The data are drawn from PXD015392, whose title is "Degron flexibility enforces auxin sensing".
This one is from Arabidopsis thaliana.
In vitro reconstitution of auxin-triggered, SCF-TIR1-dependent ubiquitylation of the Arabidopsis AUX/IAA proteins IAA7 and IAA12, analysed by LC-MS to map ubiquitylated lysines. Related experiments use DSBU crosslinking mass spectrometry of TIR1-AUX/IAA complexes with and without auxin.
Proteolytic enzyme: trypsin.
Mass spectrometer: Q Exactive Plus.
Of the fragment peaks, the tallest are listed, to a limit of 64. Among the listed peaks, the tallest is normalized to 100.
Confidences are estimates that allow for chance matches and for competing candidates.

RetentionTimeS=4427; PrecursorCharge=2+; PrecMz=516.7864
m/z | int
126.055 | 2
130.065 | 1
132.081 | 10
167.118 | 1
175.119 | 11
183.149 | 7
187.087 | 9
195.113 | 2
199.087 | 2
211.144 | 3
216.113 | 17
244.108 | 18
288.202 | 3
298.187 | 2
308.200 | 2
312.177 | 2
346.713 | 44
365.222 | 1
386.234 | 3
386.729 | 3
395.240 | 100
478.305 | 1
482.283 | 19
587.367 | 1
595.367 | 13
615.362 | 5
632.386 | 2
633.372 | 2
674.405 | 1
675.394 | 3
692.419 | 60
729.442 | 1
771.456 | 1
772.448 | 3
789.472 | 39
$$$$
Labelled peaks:
175.119: y1 +R
312.177: y2 +H
482.283: y4 +GL
595.367: y5 +I
298.187: y5²⁺
692.419: y6 +P
346.713: y6²⁺
789.472: y7 +P
395.240: y7²⁺
244.108: b2 +GW
675.394: y6-NH3
772.448: y7-NH3
386.729: y7-NH3²⁺
216.113: a2
167.118: internal PP-CO
183.149: internal PI-CO
195.113: internal PP
211.144: internal PI
478.305: internal PPIGL
615.362: internal PPIGLH
Putative peptide: GWPPIGLHR (prob. 0.90)
Elemental formula: C49H73N15O10; Monoisotopic mass: 1031.5665 Da; Precursor error: -8.0 ppm; Bond coverage: 6 of 8; Peptide ends: one end was not made by the enzyme; Residues whose order the peaks leave open: G1-W2, G6-L7